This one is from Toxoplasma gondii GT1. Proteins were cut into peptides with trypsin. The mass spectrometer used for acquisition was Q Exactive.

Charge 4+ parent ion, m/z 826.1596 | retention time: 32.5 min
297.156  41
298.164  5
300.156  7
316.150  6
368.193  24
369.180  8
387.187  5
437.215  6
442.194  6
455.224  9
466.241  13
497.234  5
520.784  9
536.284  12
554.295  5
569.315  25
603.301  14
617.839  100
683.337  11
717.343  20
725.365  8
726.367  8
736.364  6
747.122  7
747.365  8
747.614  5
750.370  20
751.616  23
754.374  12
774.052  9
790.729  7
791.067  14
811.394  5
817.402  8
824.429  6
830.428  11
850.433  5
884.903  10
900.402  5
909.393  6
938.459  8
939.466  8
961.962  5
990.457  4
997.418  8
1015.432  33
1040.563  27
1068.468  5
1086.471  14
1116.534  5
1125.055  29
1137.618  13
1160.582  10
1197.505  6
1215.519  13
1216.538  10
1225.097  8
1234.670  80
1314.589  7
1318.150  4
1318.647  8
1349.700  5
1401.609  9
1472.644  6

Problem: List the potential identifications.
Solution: EAVPAQASVEAPTQDENSKDPPPLINHGFSR
Probability correct: 0.99

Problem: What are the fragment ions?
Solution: [(297.16, "internal PAQ"), (300.16, "b3+"), (316.15, "internal SVE"), (368.19, "internal PAQA"), (387.19, "internal ASVE"), (442.19, "internal PTQD"), (455.22, "internal PAQAS"), (466.24, "y4+"), (520.78, "y9++"), (554.30, "internal PAQASV"), (569.32, "y10++"), (603.30, "y5+"), (617.84, "y11++"), (717.34, "y6+"), (736.36, "b8-H2O+"), (750.37, "y20+++"), (754.37, "b8+"), (774.05, "y21+++"), (830.43, "y7+"), (1040.56, "y9+"), (1116.53, "y20-NH3++"), (1125.06, "y20++"), (1137.62, "y10+"), (1160.58, "y21++"), (1225.10, "y22++"), (1234.67, "y11+"), (1318.15, "y24++"), (1318.65, "y24++ isotope"), (1349.70, "y12+")]

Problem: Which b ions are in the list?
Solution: b3 and b8.

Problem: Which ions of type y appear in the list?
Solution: y4, y5, y6, y7, y9, y10, y11, y12, y20, y21, y22 and y24.

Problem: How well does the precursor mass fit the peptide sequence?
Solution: Against the calculated m/z of 826.1576, the error is +2.5 ppm.

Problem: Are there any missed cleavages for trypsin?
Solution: Count: 1. Location: after K19.